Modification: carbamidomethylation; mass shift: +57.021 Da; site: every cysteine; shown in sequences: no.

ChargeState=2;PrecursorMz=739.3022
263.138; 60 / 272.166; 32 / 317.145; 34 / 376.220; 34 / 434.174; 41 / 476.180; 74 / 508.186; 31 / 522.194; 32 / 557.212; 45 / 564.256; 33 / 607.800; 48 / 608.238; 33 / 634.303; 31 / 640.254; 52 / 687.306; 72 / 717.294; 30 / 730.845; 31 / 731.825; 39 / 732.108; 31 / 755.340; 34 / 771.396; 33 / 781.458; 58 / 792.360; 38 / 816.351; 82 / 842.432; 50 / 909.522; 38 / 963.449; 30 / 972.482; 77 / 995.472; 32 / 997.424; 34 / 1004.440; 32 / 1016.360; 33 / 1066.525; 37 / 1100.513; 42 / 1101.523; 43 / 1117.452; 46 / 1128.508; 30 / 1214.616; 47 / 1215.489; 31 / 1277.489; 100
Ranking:
- TVCDWETGHEPF | 99%
Chemical formula: C65H88N16O22S | Monoisotopic mass: 1476.5980 Da | Bond coverage: 6 of 11 | Taxon: Homo sapiens | Observed mass: 1476.590 Da | Termini: one end was not made by the enzyme | Order taken from the database: T1-V2, T7-E10, P11-F12
Assigned peaks: [(1277.489, "y10"), (816.351, "y7"), (476.180, "b4"), (687.306, "y6"), (263.138, "y2"), (1117.452, "y9"), (608.238, "b10++")]

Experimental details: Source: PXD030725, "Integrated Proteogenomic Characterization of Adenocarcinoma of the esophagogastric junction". The biological source of the sample is Homo sapiens. Sample details: material: esophagogastric junction tissue. The protease here was trypsin. These spectra were measured on autoflex.